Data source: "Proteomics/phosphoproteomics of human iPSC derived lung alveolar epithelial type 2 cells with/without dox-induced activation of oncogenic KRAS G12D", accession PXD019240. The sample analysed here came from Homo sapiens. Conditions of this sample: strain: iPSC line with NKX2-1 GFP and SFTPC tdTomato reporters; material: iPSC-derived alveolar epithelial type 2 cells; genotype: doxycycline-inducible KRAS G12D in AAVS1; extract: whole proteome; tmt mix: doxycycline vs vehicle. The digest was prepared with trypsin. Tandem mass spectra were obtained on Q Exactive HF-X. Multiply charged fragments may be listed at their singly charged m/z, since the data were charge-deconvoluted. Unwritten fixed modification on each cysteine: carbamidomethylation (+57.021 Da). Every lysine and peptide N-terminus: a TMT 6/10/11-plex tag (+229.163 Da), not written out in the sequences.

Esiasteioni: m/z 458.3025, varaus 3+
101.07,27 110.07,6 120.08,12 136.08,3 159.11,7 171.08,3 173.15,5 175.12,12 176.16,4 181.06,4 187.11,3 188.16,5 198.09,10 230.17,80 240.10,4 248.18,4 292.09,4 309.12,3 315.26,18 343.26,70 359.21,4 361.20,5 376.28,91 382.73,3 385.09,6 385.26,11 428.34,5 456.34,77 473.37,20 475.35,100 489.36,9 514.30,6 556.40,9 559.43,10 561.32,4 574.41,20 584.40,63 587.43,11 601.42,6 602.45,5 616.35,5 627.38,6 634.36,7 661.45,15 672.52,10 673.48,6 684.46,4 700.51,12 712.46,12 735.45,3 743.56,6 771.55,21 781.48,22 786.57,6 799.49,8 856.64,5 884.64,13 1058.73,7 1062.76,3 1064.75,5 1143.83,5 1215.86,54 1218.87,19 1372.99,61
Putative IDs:
1) ILQQSVVK - almost certain, 99%
Modifications: only the fixed ones
Chemical formula: C57[13C]8H115N13[15N]2O16
Mass error: +0.1 ppm
Matched intensity: 59%
Backbone bonds with an ion: 7 of 7
Species: Homo sapiens
Residues the ladder does not order: none
Fragment assignments: {"101.07": "imm. Q", "159.11": "internal SV-CO", "187.11": "internal SV", "230.17": "cleaved tag", "315.26": "a1", "343.26": "b1", "376.28": "y1", "428.34": "a2", "456.34": "b2", "475.35": "y2", "556.40": "a3", "574.41": "y3", "584.40": "b3", "661.45": "y4", "684.46": "a4", "712.46": "b4", "781.48": "b5-H2O", "799.49": "b5"}